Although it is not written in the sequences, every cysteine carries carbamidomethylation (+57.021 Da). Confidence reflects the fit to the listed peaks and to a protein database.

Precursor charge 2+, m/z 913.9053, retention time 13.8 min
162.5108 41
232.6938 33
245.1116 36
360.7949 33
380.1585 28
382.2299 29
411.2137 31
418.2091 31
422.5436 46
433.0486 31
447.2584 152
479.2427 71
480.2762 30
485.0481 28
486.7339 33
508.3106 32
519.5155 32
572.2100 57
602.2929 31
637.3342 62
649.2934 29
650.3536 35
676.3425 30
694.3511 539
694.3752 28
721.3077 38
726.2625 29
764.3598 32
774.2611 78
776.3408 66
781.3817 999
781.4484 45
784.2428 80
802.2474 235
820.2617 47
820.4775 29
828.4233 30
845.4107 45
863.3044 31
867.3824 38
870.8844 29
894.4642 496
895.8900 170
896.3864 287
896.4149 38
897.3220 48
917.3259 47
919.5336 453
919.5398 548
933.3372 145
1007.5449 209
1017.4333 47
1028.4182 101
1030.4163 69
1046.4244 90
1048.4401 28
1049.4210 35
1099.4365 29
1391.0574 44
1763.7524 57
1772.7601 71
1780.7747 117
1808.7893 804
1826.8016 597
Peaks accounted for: no assignments
Possible identities: no confident match
Neutral mass: 1825.796 Da

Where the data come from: Species sampled: Homo sapiens. The sample was digested using trypsin. MS/MS on timsTOF Pro, fragmentation by CID.